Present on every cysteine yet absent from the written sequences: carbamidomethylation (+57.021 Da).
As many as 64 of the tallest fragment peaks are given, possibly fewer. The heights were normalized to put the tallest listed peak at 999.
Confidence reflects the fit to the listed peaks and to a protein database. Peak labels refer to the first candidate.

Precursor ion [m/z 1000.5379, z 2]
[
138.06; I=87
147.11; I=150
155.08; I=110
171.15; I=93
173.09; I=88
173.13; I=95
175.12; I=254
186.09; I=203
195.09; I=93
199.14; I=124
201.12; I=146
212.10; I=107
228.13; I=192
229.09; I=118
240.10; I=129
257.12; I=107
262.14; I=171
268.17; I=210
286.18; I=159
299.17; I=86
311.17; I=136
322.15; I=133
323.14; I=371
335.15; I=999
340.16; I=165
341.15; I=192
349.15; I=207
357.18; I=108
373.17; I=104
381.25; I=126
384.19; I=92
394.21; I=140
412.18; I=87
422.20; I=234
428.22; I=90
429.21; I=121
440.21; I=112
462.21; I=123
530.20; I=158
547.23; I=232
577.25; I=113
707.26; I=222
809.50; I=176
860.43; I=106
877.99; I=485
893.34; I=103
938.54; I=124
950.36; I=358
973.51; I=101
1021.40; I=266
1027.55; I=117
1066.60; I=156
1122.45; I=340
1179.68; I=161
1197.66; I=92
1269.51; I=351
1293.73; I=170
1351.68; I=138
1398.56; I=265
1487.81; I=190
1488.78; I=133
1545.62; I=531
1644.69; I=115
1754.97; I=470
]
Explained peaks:
m/z 147.11: y1 +K
m/z 262.14: y2 +D
m/z 462.21: y4 +AE
m/z 577.25: y5 +D
m/z 860.43: y8 +GLL
m/z 1351.68: y13
m/z 199.14: b2 +VV
m/z 286.18: b3 +S
m/z 1027.55: b10
m/z 1197.66: b12 +LG
m/z 373.17: y3-H2O
m/z 268.17: b3-H2O
m/z 381.25: b4-H2O
m/z 171.15: a2
Ranked matches:
* VVSLLHGSYALGLLDAEDK [0.99]
Mods: none | Molecular formula: C90H146N22O29 | Theoretical neutral mass: 1999.0626 Da | Explained intensity: 15% | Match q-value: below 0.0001 | Protein: Glutamine--fructose-6-phosphate aminotransferase [isomerizing] (glmS, P64227) | Order not fixed by the main ion series: L4-H6, G7-A10, A16-E17

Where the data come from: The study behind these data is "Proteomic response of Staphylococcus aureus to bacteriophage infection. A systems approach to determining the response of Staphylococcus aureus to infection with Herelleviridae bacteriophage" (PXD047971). Sample organism: Staphylococcus aureus. Sample details: strain: SA191REV (sequence type 239); material: cells; medium: LB. The protease used was trypsin. Which instrument? Q Exactive HF.